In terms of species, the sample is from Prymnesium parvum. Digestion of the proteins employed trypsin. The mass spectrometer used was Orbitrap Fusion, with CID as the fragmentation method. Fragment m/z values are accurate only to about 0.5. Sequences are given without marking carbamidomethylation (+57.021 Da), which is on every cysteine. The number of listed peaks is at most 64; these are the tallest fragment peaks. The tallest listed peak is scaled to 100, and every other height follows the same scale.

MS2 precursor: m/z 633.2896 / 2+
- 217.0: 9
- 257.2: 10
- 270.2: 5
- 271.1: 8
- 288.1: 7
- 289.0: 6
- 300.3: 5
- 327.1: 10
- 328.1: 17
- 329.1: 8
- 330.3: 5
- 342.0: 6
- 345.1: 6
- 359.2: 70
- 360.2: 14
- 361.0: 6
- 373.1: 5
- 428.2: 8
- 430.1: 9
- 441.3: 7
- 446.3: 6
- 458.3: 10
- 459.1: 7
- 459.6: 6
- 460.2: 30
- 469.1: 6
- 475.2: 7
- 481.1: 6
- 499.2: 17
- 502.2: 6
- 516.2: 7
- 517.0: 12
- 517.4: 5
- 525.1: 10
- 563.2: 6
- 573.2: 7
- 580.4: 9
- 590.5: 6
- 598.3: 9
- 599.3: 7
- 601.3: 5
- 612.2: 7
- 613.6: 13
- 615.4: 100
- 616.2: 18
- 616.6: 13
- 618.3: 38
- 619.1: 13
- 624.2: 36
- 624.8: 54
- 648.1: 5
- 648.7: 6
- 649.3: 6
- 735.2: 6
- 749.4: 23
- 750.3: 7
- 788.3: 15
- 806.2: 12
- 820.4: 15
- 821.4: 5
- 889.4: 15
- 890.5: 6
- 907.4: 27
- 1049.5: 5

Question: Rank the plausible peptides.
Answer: SEAGTAMSATPSR (prob. 0.99)

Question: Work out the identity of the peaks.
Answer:
359.2  y3
460.2  y4
618.3  y6
749.4  y7
820.4  y8
1049.5  y11
217.0  b2
288.1  b3
345.1  b4
446.3  b5
735.2  b8
806.2  b9
907.4  b10
601.3  y6-NH3
270.2  b3-H2O
327.1  b4-H2O
328.1  b4-NH3
428.2  b5-H2O
499.2  b6-H2O
788.3  b9-H2O
889.4  b10-H2O
624.2  parent-H2O++
360.2  y3 13C
619.1  y6 13C
750.3  y7 13C
821.4  y8 13C
890.5  b10-H2O 13C

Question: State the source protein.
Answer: Cell division cycle 5-like protein (AB1Y20_020707, A0AB34K070), residues 441 to 453.

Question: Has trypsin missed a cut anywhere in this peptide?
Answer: None.

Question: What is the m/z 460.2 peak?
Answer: Identity of m/z 460.2: y4 - the last 4 residues (TPSR), charge 1+.